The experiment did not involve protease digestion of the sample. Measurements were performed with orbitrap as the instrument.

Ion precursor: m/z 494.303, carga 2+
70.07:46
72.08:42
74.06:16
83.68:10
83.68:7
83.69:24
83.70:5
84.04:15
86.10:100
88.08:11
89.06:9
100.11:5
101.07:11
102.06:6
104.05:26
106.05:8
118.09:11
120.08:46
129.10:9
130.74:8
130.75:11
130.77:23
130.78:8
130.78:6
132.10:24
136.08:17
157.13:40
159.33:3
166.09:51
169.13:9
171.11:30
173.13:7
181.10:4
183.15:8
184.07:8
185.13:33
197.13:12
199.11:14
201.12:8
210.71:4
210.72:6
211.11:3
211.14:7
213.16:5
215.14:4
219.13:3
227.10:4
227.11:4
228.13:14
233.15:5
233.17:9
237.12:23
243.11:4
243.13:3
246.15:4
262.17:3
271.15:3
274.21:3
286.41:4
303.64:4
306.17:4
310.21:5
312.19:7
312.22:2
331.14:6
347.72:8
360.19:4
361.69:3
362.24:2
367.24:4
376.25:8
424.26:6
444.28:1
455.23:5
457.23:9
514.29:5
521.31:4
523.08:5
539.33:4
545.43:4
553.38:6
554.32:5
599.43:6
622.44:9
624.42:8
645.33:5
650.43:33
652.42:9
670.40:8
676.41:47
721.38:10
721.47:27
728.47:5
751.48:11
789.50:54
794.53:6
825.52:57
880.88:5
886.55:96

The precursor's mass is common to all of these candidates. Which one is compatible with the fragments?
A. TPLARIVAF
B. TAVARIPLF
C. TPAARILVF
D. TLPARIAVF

It is A, TPLARIVAF.

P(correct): 0.99
Peak assignments: 86.10: L/I immonium, 886.55: y8, 789.50: y7, 166.09: y1, 676.41: y6, 120.08: F immonium, 70.07: P immonium, 72.08: V immonium, 157.13: internal LA-CO, 185.13: internal LA, 650.43: internal PLARIV, 171.11: a2, 237.12: y2, 74.06: a1, 199.11: b2, 751.48: b7, 652.42: b6, 183.15: internal PL-CO, 624.42: a6, 376.25: b7^2, 312.19: b3, 211.14: internal PL, 213.16: internal IV, 539.33: b5, 181.10: b2-H2O, 367.24: b7-H2O^2